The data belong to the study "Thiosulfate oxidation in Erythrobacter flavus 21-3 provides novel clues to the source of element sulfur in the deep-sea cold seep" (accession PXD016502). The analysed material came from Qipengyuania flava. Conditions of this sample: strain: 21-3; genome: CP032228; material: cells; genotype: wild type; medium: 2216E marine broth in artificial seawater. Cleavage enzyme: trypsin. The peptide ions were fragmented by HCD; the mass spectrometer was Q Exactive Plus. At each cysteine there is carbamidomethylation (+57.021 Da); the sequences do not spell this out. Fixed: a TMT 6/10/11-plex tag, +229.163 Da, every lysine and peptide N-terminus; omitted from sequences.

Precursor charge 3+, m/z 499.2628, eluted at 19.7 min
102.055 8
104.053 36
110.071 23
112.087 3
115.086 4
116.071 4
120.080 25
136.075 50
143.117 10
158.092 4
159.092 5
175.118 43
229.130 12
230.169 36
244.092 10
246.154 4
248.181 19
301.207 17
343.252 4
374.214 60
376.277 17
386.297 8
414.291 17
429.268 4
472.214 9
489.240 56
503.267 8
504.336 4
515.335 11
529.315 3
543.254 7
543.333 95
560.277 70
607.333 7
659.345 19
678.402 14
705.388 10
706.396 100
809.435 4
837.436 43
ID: AIEYMVAN(deam)GAAR (99%)
Modifications: deamidation on N8; Explained intensity: 83%
Peak labels:
102.055	E immonium
104.053	M immonium
112.087	R-17 immonium
136.075	Y immonium
158.092	y_1-17
175.118	y_1
229.130	y_2-17
230.169	whole tag
244.092	int. AN(deam)G
246.154	y_2
301.207	b_1
374.214	y_4
386.297	a_2
414.291	b_2
472.214	y_5-17
489.240	y_5
515.335	a_3
543.254	y_6-17
543.333	b_3
560.277	y_6
659.345	y_7
678.402	a_4
706.396	b_4
809.435	a_5
837.436	b_5